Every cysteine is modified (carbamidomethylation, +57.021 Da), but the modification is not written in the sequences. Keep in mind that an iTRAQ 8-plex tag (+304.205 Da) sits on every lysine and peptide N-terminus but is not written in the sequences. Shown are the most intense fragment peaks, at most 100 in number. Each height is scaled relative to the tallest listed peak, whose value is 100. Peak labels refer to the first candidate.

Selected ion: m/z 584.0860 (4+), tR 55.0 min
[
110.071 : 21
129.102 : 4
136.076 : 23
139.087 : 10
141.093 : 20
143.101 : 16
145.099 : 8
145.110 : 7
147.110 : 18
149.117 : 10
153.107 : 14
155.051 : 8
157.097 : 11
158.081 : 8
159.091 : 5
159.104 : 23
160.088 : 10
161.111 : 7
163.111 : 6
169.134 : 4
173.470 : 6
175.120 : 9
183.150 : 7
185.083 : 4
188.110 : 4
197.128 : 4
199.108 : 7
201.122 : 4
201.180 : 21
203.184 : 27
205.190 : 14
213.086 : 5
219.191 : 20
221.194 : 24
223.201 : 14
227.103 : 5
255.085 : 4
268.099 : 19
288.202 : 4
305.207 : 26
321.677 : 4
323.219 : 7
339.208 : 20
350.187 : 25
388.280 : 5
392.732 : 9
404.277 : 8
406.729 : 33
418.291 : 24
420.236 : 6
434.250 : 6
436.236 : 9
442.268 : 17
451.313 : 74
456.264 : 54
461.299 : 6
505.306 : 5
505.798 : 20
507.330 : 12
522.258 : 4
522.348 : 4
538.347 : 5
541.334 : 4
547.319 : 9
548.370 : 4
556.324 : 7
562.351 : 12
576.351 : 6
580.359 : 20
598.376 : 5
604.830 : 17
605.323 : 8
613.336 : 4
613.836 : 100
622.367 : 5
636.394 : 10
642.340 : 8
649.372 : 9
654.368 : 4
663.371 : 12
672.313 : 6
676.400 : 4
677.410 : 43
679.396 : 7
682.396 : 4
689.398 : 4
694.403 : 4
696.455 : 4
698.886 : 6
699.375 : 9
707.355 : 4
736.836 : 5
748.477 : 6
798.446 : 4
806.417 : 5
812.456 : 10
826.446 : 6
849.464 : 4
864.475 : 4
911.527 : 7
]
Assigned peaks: 451.313 [y1] | 580.359 [y2] | 677.410 [y3] | 339.208 [y3++] | 434.250 [b1] | 642.340 [b3] | 321.677 [b3++] | 699.375 [b4] | 350.187 [b4++] | 812.456 [b5] | 406.729 [b5++] | 911.527 [b6] | 456.264 [b6++] | 505.798 [b7++] | 556.324 [b8++] | 613.836 [b9++] | 663.371 [b10++] | 698.886 [b11++] | 562.351 [y2-H2O] | 547.319 [b8-H2O++] | 604.830 [b9-H2O++] | 654.368 [b10-H2O++] | 199.108 [internal PE-CO] | 201.122 [internal VT] | 227.103 [internal PE] | 110.071 [H immonium]
Suggested sequence: EAHGIVVTDVAFLPEK (0.99)
Formula: C93[13C]14H173N25[15N]2O30; Theoretical neutral mass: 2332.3252 Da; Order taken from the database: A2-H3, F12-L13

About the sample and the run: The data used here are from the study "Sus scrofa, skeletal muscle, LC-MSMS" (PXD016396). Sampled organism(s): Sus scrofa domesticus. Conditions of this sample: run type: fraction series; strain: Duroc x Landrace x Large White crossbred; material: longissimus dorsi skeletal muscle; multiplexed diets: control (1.31% lysine), lysine deficiency (0.83% lysine), lysine rescue, pooled reference; fraction: 14. Protease used: trypsin. Setup: Orbitrap Fusion, HCD.